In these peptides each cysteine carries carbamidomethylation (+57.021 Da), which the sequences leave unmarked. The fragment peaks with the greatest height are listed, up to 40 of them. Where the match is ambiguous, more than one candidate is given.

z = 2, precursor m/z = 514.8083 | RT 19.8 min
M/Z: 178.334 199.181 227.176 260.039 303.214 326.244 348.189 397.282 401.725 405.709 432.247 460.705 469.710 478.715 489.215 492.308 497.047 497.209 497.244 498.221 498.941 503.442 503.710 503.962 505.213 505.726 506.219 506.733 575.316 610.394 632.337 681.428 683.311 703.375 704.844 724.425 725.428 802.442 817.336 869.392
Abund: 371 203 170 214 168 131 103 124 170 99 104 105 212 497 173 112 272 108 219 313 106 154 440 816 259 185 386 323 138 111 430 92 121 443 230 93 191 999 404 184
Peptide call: LIVAGGVASNK [0.99]
Molecular formula: C45H81N13O14
Precursor error: -0.5 ppm
Backbone bonds with an ion: 6 of 10
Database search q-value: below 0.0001
From protein: tRNA N6-adenosine threonylcarbamoyltransferase (tsaD, Q99SK3)
Location: 267-277
Neutral mass: 1027.602 Da
Order not fixed by the main ion series: G6-V7, S9-K11
Interpreted peaks: 199.181 [a2], 227.176 [b2], 326.244 [b3], 348.189 [y3], 397.282 [b4], 401.725 [y9++], 575.316 [y6], 610.394 [b7], 632.337 [y7], 681.428 [b8], 703.375 [y8], 802.442 [y9]

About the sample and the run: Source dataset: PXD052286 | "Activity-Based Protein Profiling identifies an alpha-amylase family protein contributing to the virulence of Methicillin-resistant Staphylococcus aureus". The biological source of the sample is Staphylococcus aureus. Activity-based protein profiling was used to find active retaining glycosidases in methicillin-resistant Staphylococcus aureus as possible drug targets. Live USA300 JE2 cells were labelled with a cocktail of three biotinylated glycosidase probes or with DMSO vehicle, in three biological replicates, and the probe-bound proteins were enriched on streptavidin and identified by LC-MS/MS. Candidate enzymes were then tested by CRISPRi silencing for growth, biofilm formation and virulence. Live cells labelled with biotinylated probes (2 µM) or DMSO, lysed in RIPA, streptavidin enrichment, on-bead trypsin digestion, C18 cleanup; nanoLC C18 60 min gradient, Orbitrap Exploris 480 DDA Top20; Proteome Discoverer 2.5. Sample details: strain: USA300 JE2; material: cells; medium: tryptic soy agar with 100 mM MgCl2; time: 24 h growth; extract: streptavidin enrichment of probe-labelled proteins. Digestion was done with trypsin. Fragmentation was carried out by CID.